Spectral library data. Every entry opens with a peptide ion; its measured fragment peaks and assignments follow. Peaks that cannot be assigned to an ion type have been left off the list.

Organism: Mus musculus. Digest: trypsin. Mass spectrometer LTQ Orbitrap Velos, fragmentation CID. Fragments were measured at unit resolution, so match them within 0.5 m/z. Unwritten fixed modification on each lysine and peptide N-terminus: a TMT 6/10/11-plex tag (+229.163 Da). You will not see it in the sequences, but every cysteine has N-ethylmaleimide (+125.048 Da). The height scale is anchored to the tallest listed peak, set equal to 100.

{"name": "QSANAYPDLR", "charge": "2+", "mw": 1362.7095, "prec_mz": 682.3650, "productMz": [271.2, 288.2, 358.2, 483.2, 500.3, 516.3, 630.4, 673.6, 701.4, 864.4, 865.4, 1006.5, 1058.5, 1059.5, 1076.5, 1077.5, 1189.6], "ab": [3, 49, 2, 2, 2, 2, 3, 7, 6, 19, 2, 6, 1, 3, 100, 9, 2], "annotation": ["y2-NH3", "y2", "b1", "y4-NH3", "y4", "b3", "b4", "parent-H2O++", "b5", "b6", "b6 iso1", "y9", "b8-H2O", "b8-NH3", "b8", "b8 iso1", "b9"]}
How sure: 0.99

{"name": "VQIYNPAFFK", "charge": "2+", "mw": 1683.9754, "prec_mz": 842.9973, "productMz": [329.2, 376.2, 457.3, 523.3, 570.3, 733.4, 834.1, 952.5, 1015.5, 1115.6, 1116.7, 1162.6, 1228.8, 1356.7], "ab": [31, 46, 63, 32, 48, 57, 100, 70, 55, 54, 32, 40, 32, 36], "annotation": ["b1", "y1", "b2", "y2", "b3", "b4", "parent-H2O++", "y6", "b7", "y7", "y7 iso1", "b8", "y8", "y9"]}
How sure: 0.99

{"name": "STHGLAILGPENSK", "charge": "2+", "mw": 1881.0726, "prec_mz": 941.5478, "productMz": [555.3, 577.4, 612.3, 697.4, 725.5, 796.4, 797.4, 803.4, 860.4, 861.4, 909.5, 910.5, 932.7, 973.5, 974.5, 1022.6, 1023.6, 1079.6, 1086.6, 1157.6, 1270.7, 1305.7, 1327.7, 1328.7, 1464.7], "ab": [12, 17, 13, 9, 31, 53, 13, 34, 100, 20, 80, 27, 38, 76, 15, 65, 15, 26, 31, 37, 13, 13, 31, 8, 10], "annotation": ["b3", "y3", "b4", "a5", "b5", "b6", "b6 iso1", "y5", "y6", "y6 iso1", "b7", "b7 iso1", "parent-H2O++", "y7", "y7 iso1", "b8", "b8 iso1", "b9", "y8", "y9", "y10", "b11", "y11", "y11 iso1", "y12"]}
How sure: 0.99